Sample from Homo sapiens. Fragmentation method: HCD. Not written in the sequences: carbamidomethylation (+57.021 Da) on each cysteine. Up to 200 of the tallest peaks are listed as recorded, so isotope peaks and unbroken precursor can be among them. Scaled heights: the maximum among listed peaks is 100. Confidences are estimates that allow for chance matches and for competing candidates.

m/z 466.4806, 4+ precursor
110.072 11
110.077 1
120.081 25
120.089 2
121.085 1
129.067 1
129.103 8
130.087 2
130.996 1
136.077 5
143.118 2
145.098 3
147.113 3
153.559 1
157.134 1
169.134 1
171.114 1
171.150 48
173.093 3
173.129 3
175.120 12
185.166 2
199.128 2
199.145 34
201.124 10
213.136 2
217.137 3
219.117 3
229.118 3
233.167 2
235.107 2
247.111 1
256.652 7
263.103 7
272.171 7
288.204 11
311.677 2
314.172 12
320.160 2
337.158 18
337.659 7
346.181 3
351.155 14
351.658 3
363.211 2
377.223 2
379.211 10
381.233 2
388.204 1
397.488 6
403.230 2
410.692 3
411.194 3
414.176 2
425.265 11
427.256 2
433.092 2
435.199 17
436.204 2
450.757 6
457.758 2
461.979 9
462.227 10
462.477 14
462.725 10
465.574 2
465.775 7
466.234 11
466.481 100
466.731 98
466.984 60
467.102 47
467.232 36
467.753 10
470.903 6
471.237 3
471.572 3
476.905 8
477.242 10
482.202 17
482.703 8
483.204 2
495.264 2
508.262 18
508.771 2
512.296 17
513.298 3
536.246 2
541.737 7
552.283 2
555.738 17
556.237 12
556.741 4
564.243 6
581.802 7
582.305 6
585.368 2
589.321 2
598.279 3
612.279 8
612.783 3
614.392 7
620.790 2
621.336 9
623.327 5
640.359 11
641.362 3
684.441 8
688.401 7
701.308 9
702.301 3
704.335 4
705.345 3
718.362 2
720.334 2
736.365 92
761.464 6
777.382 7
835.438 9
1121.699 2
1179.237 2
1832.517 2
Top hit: YRDEHFDFIQSHIR, probability 99%
Formula: C84H119N25O24
Theoretical neutral mass: 1861.8860 Da
Intensity explained: 55%
Cleavages seen: 10 of 13
Protein: Cytoplasmic dynein 1 light intermediate chain 1 (DYNC1LI1, Q9Y6G9)
Location: 259-272
Species: Homo sapiens
Neutral mass: 1861.893 Da
Order not shown by the fragments: Y1-D3, F6-D7
Peaks accounted for:
* 110.072 = Imm-H
* 120.081 = Imm-F
* 121.085 = Imm-F iso1
* 136.077 = Imm-Y
* 175.120 = y(1)
* 213.136 = y(3)(2+)
* 256.652 = y(4)(2+)
* 288.204 = y(2)
* 311.677 = y(5)-H2O(2+)
* 351.155 = b(5)(2+)
* 351.658 = b(5)(2+) iso1
* 377.223 = y(6)(2+)
* 388.204 = y(9)(3+)
* 414.176 = int EHF
* 425.265 = y(3)
* 435.199 = b(3)
* 436.204 = b(3) iso1
* 450.757 = y(7)(2+)
* 461.979 = parent-H2O(4+)
* 462.227 = parent-NH3(4+)
* 462.477 = parent-NH3(4+) iso1
* 462.725 = parent-NH3(4+) iso2
* 466.481 = parent(4+)
* 466.731 = parent(4+) iso1
* 466.984 = parent(4+) iso2
* 467.232 = parent(4+) iso3
* 476.905 = y(11)(3+)
* 477.242 = y(11)(3+) iso1
* 482.202 = b(7)(2+)
* 482.703 = b(7)(2+) iso1
* 483.204 = b(7)(2+) iso2
* 495.264 = y(4)-NH3
* 512.296 = y(4)
* 513.298 = y(4) iso1
* 536.246 = a(4)
* 555.738 = b(8)(2+)
* 556.237 = b(8)(2+) iso1
* 556.741 = b(8)(2+) iso2
* 564.243 = b(4)
* 581.802 = y(9)(2+)
* 582.305 = y(9)(2+) iso1
* 612.279 = b(9)(2+)
* 612.783 = b(9)(2+) iso1
* 623.327 = y(5)-NH3
* 640.359 = y(5)
* 641.362 = y(5) iso1
* 701.308 = b(5)